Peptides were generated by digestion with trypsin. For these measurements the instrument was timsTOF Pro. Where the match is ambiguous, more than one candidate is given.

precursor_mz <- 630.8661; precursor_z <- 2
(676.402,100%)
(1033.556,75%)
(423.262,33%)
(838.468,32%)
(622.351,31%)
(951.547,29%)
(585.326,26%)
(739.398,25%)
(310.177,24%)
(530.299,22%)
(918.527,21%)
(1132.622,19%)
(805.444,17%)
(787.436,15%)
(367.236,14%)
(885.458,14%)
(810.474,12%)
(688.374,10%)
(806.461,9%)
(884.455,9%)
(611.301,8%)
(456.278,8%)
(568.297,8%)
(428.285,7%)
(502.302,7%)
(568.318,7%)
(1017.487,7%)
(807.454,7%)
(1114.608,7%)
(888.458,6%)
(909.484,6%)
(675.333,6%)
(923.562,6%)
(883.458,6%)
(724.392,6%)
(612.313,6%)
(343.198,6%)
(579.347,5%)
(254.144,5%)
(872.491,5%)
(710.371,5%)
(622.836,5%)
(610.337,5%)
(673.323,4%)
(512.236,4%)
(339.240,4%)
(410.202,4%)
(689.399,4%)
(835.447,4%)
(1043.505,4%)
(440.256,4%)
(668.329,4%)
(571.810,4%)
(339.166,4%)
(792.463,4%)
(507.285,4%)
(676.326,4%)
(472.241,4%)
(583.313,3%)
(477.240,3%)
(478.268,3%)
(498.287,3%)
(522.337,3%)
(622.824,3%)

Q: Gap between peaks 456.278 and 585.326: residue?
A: The match is glutamate (E): gap 129.048, residue mass 129.043.

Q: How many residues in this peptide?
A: Residue count: 11.

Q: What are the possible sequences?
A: KVDLEPGVIYK [0.99]

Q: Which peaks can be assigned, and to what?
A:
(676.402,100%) y6+
(1033.556,75%) y9+
(423.262,33%) y3+
(838.468,32%) b8+
(622.351,31%) parent-NH3++
(951.547,29%) b9+
(585.326,26%) b5+
(739.398,25%) b7+
(310.177,24%) y2+
(530.299,22%) internal-PGVIY
(918.527,21%) y8+
(1132.622,19%) y10+
(805.444,17%) y7+
(787.436,15%) y7-H2O+
(367.236,14%) internal-PGVI
(885.458,14%) unknown
(810.474,12%) a8+
(688.374,10%) unknown
(806.461,9%) unknown
(884.455,9%) unknown
(611.301,8%) unknown
(456.278,8%) b4+
(568.297,8%) b5-NH3+
(428.285,7%) a4+
(502.302,7%) unknown
(568.318,7%) unknown
(1017.487,7%) unknown
(807.454,7%) unknown
(1114.608,7%) b10+
(888.458,6%) unknown
(909.484,6%) unknown
(675.333,6%) unknown
(923.562,6%) unknown
(883.458,6%) unknown
(724.392,6%) unknown
(612.313,6%) unknown
(343.198,6%) b3+
(579.347,5%) y5+
(254.144,5%) unknown
(872.491,5%) unknown
(710.371,5%) unknown
(622.836,5%) unknown
(610.337,5%) unknown
(673.323,4%) unknown
(512.236,4%) unknown
(339.240,4%) unknown
(410.202,4%) unknown
(689.399,4%) unknown
(835.447,4%) unknown
(1043.505,4%) unknown
(440.256,4%) unknown
(668.329,4%) unknown
(571.810,4%) unknown
(339.166,4%) unknown
(792.463,4%) unknown
(507.285,4%) unknown
(676.326,4%) unknown
(472.241,4%) unknown
(583.313,3%) unknown
(477.240,3%) unknown
(478.268,3%) unknown
(498.287,3%) unknown
(522.337,3%) y4+
(622.824,3%) unknown

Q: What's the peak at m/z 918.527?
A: Assignment for m/z 918.527: y8+, i.e. the last 8 residues (LEPGVIYK), charge 1+.